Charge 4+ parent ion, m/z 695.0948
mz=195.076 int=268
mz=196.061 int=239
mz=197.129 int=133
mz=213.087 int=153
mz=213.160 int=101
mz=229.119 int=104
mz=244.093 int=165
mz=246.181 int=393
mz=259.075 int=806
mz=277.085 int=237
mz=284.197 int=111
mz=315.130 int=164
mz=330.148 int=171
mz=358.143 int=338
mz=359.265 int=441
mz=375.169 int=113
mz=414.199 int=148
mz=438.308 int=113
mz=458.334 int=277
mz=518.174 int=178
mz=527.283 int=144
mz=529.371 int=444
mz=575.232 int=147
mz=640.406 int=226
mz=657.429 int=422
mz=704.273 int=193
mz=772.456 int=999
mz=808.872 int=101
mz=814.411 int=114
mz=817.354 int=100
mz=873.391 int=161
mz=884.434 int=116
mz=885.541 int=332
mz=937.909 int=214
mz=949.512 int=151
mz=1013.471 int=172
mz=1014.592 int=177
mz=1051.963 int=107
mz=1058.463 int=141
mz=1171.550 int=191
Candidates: {"EM(ox)VC(cam)SEKPVIKDDSEELDQAVLVK": "highly likely, 90%"}
PTMs: oxidation on M2 and carbamidomethylation on C4; Molecular formula: C117H197N29O44S2; Calculated mass: 2776.3511 Da; Precursor mass error: -0.3 ppm; Share of listed intensity explained: 81%; Backbone bonds with an ion: 10 of 23; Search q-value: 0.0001; Species: Entamoeba histolytica; Observed mass: 2776.350 Da; Order not shown by the fragments: E1-M2, V3-K7, P8-E15, V23-K24
Annotated peaks: 772.456 = y7, 259.075 = b2-H2O, 529.371 = y5, 359.265 = y3, 657.429 = y6, 246.181 = y2, 358.143 = b3-H2O, 885.541 = y8, 458.334 = y4, 277.085 = b2, 640.406 = y6-NH3, 937.909 = b16-H2O++, 1171.550 = b10-H2O, 518.174 = b4-H2O, 1014.592 = y9, 244.093 = internal DQ, 315.130 = internal DQA, 873.391 = b15-H2O++, 213.087 = b2-CH4SO, 949.512 = y17++, 414.199 = internal DQAV, 1058.463 = b9-H2O, 197.129 = internal PV, 438.308 = internal KPVI, 284.197 = internal AVL, 1051.963 = b18-H2O++, 229.119 = internal LD, 808.872 = b14-H2O++, 213.160 = internal VI

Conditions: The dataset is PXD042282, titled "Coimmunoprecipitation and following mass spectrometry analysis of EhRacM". Organism(s): Entamoeba histolytica HM-1:IMSS. Experimental condition: strain: HM-1:IMSS; material: trophozoites; genotype: HA-EhRacM overexpression; treatment: DSP crosslinking; medium: BIS medium; extract: anti-HA co-immunoprecipitation eluate. Digestion protease: trypsin. The peptides were measured on Orbitrap Fusion Lumos.